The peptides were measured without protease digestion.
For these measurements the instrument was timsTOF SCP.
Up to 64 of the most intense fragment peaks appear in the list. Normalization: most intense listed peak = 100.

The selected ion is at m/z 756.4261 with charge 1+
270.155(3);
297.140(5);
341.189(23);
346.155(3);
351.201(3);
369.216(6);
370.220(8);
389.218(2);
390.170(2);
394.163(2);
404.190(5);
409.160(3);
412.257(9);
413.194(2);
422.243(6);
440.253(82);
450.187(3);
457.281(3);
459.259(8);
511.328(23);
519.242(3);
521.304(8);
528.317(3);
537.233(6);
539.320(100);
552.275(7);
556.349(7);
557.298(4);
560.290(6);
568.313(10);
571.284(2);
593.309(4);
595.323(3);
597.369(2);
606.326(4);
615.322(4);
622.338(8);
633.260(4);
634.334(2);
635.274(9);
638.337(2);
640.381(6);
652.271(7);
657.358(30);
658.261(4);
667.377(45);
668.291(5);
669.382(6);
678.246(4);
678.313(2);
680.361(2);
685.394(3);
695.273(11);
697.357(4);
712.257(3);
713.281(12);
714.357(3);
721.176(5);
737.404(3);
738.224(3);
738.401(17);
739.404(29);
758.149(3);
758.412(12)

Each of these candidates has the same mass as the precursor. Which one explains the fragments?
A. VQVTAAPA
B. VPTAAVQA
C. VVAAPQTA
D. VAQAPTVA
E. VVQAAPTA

Which one? B, VPTAAVQA. A count of matched b and y ions gives 2 for A, 6 for B, 2 for C, 4 for D and 2 for E.

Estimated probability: 0.99
Assigned peaks: b4-H2O 351.201, b4 369.216, a5 412.257, b5-H2O 422.243, b5 440.253, y5 459.259, a6 511.328, b6-H2O 521.304, b6 539.320, int. PTAAVQ 568.313, y7 657.358, b7 667.377, precursor-H2O 738.401, precursor-NH3 739.404